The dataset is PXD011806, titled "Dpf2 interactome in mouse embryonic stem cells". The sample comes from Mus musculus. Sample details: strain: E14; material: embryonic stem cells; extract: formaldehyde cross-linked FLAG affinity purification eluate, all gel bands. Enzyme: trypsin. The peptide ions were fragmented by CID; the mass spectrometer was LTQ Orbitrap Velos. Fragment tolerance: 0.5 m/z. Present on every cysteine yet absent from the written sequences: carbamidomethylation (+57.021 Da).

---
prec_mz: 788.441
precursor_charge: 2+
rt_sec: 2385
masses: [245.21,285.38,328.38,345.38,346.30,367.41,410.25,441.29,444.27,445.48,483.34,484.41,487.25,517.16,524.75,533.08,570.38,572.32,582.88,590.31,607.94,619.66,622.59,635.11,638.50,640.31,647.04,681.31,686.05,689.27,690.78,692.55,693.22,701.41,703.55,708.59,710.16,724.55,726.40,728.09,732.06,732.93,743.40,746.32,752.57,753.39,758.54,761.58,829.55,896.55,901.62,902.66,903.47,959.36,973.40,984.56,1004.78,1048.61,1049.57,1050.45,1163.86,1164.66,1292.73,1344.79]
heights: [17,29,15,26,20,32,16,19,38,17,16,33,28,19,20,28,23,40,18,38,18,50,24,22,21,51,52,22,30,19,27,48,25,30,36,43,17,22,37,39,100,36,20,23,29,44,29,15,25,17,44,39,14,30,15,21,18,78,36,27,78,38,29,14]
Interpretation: LGLEDFESLKVIGR 0.99
Chemical formula: C71H118N18O22 | Calculated mass: 1574.8668 Da | Share of listed intensity explained: 34% | From protein: Serine/threonine-protein kinase 38 (Stk38, Q91VJ4) | Position in protein: 84-97 | Taxon: Mus musculus | Precursor neutral mass: 1574.867 Da | Residues the ladder does not order: E7-L9
Explained peaks: y3 at 345.38, y4 at 444.27, y9++ at 524.75, y5 at 572.32, y11++ at 647.04, b13++ at 701.41, y12++ at 703.55, y13++ at 732.06, y8 at 901.62, y9 at 1048.61, y9 isotope at 1049.57, y10 at 1163.86, y10 isotope at 1164.66, y11 at 1292.73, b12 at 1344.79